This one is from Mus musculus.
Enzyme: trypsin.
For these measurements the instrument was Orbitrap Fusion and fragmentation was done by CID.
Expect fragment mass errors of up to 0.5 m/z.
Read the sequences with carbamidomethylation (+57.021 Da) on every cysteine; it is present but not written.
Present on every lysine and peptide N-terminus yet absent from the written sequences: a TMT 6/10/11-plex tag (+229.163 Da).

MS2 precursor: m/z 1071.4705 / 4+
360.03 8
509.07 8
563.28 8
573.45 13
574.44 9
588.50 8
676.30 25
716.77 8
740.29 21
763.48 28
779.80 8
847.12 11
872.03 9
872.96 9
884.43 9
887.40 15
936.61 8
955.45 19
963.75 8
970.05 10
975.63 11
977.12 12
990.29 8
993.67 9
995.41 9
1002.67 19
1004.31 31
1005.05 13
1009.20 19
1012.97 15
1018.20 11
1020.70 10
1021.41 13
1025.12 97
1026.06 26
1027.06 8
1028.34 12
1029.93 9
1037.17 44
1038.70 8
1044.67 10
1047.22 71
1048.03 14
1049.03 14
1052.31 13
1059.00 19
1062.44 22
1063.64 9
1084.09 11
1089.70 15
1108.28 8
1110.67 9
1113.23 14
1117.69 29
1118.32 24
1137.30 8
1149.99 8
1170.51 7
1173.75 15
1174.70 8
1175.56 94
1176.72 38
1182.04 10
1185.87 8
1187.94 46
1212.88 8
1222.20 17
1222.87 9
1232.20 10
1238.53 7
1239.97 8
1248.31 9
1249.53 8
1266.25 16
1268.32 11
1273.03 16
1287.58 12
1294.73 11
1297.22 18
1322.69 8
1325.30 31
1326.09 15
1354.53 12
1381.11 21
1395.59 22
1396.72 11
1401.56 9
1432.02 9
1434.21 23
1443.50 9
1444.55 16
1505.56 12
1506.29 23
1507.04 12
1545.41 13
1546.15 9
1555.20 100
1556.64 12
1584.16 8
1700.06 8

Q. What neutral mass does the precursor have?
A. 4281.853 Da [(m/z − 1.00728) × 4].

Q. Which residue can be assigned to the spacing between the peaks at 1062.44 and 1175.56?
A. That is a gap of 113.12, so it matches leucine or isoleucine (L/I) (residue mass 113.08).

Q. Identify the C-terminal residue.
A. Arginine (R).

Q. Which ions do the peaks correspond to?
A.
mz,ion
573.45,y5
740.29,y6 +S(+79.97)
887.40,y7 +F
1395.59,y11
779.80,y12²⁺ +Y
872.03,y14²⁺ +PS
1118.32,y18²⁺
1239.97,y20²⁺ +SR
1268.32,y21²⁺ +G
1325.30,y23²⁺ +GG
1506.29,y26²⁺ +FSQ
1037.17,y27³⁺ +P
563.28,b3 +EFG
676.30,b4 +I
763.48,b5 +S
1062.44,b8 +PSD
1175.56,b9 +I
588.50,b9²⁺
1025.12,b18²⁺
1187.94,b21²⁺ +PDL
1444.55,b25²⁺
1584.16,b27²⁺ +DY
1170.51,y32-H3PO4³⁺
1222.20,b22-H3PO4²⁺
955.45,y15²⁺ or y25³⁺
1004.31,y27-H3PO4³⁺ or y26³⁺
1047.22,p-H3PO4⁴⁺
1063.64,b8 isotope
1176.72,b9 isotope
1396.72,y11 isotope

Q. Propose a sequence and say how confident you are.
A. EFGISPSDIPFSQGGGSRPDLS(+79.97)PSYDYDDFS(+79.97)PSITR (very likely)

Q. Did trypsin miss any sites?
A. There are none.

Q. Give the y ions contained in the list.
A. y5, y6, y7, y11, y12, y14, y18, y20, y21, y23, y26 and y27.